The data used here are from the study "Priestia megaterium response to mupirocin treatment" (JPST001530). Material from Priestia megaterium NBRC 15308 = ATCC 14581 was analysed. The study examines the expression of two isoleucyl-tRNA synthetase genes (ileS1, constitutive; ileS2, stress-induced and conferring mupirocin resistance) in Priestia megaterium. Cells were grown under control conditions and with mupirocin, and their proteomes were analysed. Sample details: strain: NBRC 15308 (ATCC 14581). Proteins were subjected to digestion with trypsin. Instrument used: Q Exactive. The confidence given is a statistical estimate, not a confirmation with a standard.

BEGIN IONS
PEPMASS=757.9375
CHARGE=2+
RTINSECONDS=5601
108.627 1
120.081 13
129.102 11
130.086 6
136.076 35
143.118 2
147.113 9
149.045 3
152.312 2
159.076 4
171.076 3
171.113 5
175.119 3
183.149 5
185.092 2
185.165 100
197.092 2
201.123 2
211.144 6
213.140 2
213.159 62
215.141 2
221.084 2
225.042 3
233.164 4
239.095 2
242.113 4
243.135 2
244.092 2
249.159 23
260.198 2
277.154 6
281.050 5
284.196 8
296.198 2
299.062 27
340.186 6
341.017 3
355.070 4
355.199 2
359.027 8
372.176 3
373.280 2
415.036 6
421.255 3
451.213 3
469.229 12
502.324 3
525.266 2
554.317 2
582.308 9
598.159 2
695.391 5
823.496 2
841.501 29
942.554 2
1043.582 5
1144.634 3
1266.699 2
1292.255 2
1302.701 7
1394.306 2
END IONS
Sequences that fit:
1. IVASTTTPLEELLK, probability 0.99
Modifications: none
Mass error: +0.1 ppm
Cleavages seen: 9 of 13
From protein: Sensory box protein (BG04_2075, A0A0B6AJ80)
Protein positions: 387-400
Observed mass: 1513.860 Da
Residues whose order the peaks leave open: I1-V2, P8-E10
Explained peaks: y1-H2O 129.102 | y1-NH3 130.086 | int VA-CO 143.118 | y1 147.113 | int AS 159.076 | int VA 171.113 | int PL-CO 183.149 | a2 185.165 | int PL 211.144 | b2 213.159 | int LE-CO 215.141 | int LE 243.135 | y2 260.198 | b3 284.196 | int PLE 340.186 | int LEE 372.176 | y3 373.280 | y7++ 421.255 | int PLEE 469.229 | y4 502.324 | int PLEELL 695.391 | y7-H2O 823.496 | y7 841.501 | y8 942.554 | y10 1144.634 | y12 1302.701